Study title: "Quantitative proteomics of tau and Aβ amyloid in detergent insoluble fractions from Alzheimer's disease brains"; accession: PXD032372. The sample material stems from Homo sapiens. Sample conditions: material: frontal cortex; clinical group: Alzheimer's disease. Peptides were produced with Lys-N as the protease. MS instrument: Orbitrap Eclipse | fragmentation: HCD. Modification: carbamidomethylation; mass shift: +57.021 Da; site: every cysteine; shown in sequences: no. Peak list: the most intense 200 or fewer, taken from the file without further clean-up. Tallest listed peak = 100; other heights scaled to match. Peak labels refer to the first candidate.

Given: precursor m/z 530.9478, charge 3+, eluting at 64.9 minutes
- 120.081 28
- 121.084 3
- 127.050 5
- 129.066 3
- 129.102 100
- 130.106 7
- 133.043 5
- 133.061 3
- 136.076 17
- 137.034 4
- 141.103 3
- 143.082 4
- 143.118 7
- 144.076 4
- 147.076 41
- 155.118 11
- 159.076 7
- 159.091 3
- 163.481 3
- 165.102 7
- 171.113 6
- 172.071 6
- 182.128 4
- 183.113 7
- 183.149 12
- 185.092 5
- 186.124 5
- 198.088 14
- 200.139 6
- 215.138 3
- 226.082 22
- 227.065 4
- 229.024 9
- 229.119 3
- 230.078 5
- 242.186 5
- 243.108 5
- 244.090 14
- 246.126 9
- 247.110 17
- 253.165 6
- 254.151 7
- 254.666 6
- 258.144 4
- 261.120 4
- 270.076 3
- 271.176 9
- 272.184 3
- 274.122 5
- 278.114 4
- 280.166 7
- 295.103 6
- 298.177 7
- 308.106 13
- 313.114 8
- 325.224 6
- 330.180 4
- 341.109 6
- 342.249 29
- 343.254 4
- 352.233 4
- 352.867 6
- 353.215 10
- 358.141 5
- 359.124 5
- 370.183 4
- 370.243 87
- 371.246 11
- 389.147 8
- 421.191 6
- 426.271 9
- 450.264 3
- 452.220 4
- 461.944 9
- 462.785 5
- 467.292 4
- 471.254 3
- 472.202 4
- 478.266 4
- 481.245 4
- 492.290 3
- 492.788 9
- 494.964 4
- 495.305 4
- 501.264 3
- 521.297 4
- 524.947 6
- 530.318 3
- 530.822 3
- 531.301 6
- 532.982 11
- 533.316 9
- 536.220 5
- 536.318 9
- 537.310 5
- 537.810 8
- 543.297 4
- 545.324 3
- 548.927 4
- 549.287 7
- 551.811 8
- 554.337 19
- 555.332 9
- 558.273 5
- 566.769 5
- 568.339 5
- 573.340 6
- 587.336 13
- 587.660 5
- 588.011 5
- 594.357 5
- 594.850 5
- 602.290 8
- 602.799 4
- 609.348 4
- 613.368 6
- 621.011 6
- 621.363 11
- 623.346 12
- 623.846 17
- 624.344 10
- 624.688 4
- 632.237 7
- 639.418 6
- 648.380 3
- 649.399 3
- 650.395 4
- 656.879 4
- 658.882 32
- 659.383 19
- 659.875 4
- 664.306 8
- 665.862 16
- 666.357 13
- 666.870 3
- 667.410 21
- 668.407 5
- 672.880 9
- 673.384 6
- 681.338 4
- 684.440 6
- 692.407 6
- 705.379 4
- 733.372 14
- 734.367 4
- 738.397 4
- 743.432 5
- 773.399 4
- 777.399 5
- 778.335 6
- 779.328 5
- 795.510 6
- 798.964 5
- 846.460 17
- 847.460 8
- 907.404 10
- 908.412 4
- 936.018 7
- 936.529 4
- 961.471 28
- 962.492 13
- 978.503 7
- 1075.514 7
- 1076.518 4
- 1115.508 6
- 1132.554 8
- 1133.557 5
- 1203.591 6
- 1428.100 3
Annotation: immonium F at 120.081 | immonium F iso1 at 121.084 | y2-H2O at 129.066 | immonium C(cam) at 133.043 | y2 at 147.076 | b2-H2O at 182.128 | b2-NH3 at 183.113 | b2 at 200.139 | y3-H2O at 243.108 | y3-NH3 at 244.090 | b3-H2O at 253.165 | b3-NH3 at 254.151 | y3 at 261.120 | b3 at 271.176 | internal PSI-H2O at 280.166 | internal PSI at 298.177 | a4 at 342.249 | a4 iso1 at 343.254 | b4-H2O at 352.233 | b4-NH3 at 353.215 | y4-H2O at 358.141 | y4-NH3 at 359.124 | b4 at 370.243 | b4 iso1 at 371.246 | internal CLD at 389.147 | internal FCL at 421.191 | internal PSIK at 426.271 | b5-NH3 at 450.264 | b9-H2O^2 at 462.785 | b5 at 467.292 | y5-NH3 at 472.202 | precursor-H2O^3 at 524.947 | internal FCLD at 536.220 | b6-H2O at 536.318 | b6-NH3 at 537.310 | b10-NH3^2 at 543.297 | internal IKFC at 549.287 | b10^2 at 551.811 | b6 at 554.337 | internal PSIKF at 573.340 | y11-H2O^2 at 602.290 | y6-NH3 at 632.237 | a7 at 639.418 | b7-H2O at 649.399 | b7-NH3 at 650.395 | b12^2 at 665.862 | b7 at 667.410 | b7 iso1 at 668.407 | internal PSIKFC at 733.372 | b8 at 795.510 | y8-NH3 at 907.404 | y8-NH3 iso1 at 908.412 | y11-H2O at 1203.591
Top candidate: KAAVPSIKFCLDNGA, 99%
Error: -1.3 ppm; Explained intensity: 37%; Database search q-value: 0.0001; Source protein: Phosphoglycerate kinase 1 (PGK1, P00558); Species: Homo sapiens